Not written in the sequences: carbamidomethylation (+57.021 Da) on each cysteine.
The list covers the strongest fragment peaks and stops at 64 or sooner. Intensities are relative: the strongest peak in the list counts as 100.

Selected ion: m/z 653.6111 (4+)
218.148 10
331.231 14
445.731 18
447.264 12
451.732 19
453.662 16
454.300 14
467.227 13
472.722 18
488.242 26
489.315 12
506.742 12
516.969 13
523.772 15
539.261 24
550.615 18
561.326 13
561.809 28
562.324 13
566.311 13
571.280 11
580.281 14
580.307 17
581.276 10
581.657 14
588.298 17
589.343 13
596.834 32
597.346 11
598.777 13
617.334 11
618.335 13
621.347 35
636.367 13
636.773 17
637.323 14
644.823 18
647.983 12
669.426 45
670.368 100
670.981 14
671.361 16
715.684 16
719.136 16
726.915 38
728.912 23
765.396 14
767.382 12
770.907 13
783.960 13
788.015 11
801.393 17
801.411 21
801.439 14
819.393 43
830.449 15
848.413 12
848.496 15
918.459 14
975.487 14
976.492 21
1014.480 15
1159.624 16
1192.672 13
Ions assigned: {"218.148": "y(2)", "331.231": "y(3)", "669.426": "y(7)", "447.264": "y(9)^2", "561.326": "y(11)^2", "1192.672": "y(12)", "596.834": "y(12)^2", "670.368": "y(13)^2", "726.915": "y(14)^2", "617.334": "b(5)", "819.393": "b(7)", "918.459": "b(8)", "975.487": "b(9)", "488.242": "b(9)^2", "523.772": "b(10)^2", "1159.624": "b(11)", "580.307": "b(11)^2", "801.393": "b(7)-18", "589.343": "a(5)"}
Ranked matches: {"FRQ[Deamidated]IADSVGAILFADISHPAGLIAK": "high, 95%"}
Theoretical neutral mass: 2610.4170 Da
Precursor error: -0.6 ppm
Explained intensity: 40%
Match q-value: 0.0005
Neutral mass: 2610.415 Da
Stretches of unproven order: F1-A5, D6-S7, D15-I16, S17-H18, P19-L22, A24-K25

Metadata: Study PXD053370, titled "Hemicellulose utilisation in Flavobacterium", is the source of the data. Taxonomy: Flavobacterium sp. F52. Recorded for this sample: material: whole cells; medium: minimal A medium with glucose. The proteins underwent trypsin digestion. Acquisition instrument: Orbitrap Fusion.